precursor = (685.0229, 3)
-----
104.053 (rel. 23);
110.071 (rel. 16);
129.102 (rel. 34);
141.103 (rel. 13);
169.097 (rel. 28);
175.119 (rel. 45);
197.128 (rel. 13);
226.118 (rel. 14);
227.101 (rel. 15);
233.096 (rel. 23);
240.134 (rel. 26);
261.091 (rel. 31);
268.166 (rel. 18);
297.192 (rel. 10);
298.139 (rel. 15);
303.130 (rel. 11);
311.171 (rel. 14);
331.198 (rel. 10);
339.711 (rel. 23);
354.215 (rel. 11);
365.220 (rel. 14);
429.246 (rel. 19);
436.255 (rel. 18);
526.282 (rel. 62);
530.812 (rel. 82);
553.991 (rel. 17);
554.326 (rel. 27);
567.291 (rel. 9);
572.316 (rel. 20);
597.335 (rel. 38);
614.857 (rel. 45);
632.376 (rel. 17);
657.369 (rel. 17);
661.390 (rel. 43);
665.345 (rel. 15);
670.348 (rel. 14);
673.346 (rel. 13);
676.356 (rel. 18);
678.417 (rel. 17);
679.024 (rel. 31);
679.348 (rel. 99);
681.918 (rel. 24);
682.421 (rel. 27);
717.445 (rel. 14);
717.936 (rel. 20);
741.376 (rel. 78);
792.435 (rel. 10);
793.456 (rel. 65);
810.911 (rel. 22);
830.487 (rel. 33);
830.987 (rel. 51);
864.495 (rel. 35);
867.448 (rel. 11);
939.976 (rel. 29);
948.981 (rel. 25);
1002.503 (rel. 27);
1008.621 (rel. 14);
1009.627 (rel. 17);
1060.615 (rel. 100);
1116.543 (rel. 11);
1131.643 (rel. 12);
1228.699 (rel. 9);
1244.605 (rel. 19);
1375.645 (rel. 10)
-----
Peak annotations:
M immonium: 104.053
H immonium: 110.071
y1: 175.119
b4: 303.130
y5-NH3²⁺: 331.198
y5²⁺: 339.711
y9²⁺: 526.282
b6: 572.316
y5-NH3: 661.390
y5: 678.417
p-H2O³⁺: 679.024
p-NH3³⁺: 679.348
y13²⁺: 741.376
y6-NH3: 792.435
y14-NH3²⁺: 810.911
y15-NH3²⁺: 867.448
b18²⁺: 939.976
b10: 1002.503
b12: 1116.543
b13: 1244.605
b14: 1375.645
Peptide call: SGGTIRPGFEGGQMPLHRR - 0.90
Elemental formula: C87H141N31O25S; Bond coverage: 7 of 18; Protein: Large ribosomal subunit protein uL15 (rplO, B2UQM8); Residues: 43-61; Protein's organism: Akkermansia muciniphila; Precursor neutral mass: 2052.047 Da; Order not fixed by the main ion series: S1-T4, I5-R6, P7-E10, P15-R18

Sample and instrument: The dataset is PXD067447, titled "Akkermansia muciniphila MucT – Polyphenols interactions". This one is from Akkermansia muciniphila ATCC BAA-835. Recorded for this sample: strain: MucT (ATCC BAA-835); material: cells; medium: basal medium; treatment: vehicle control; time: 12 h. Digestion was done with trypsin. The spectra come from Orbitrap Exploris 480, and fragmentation was by HCD.